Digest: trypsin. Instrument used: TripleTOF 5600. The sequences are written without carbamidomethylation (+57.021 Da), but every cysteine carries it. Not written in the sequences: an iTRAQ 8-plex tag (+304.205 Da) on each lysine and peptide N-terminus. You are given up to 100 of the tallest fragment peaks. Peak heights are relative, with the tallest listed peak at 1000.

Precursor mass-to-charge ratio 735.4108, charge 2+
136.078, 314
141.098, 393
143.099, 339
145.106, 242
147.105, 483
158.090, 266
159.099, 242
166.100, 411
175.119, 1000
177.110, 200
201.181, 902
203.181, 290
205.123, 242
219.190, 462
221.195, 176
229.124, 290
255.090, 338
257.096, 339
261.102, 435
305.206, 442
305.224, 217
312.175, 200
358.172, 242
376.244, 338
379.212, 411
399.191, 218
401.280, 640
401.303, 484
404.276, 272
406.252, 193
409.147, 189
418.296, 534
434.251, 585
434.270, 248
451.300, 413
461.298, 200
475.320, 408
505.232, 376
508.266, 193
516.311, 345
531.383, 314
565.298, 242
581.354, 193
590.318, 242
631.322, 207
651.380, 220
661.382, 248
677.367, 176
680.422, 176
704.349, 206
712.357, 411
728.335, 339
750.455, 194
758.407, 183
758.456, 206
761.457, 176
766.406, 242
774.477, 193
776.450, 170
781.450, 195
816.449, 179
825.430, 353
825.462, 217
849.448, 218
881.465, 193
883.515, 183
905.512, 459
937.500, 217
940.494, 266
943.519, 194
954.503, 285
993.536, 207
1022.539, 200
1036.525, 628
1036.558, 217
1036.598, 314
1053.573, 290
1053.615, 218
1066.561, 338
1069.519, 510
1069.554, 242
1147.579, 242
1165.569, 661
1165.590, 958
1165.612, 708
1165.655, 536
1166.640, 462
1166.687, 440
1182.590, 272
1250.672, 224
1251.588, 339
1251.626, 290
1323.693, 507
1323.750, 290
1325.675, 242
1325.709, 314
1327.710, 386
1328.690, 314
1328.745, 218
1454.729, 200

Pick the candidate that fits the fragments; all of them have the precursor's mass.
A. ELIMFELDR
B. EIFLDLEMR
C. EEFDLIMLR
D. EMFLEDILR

D

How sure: 0.90
Ion assignments: 175.119 is y1; 401.280 is y3; 516.311 is y4; 758.456 is y6; 905.512 is y7; 1036.558 is y8; 434.251 is b1; 565.298 is b2; 712.357 is b3; 825.462 is b4; 954.503 is b5; 1069.519 is b6; 1182.590 is b7; 158.090 is y1-NH3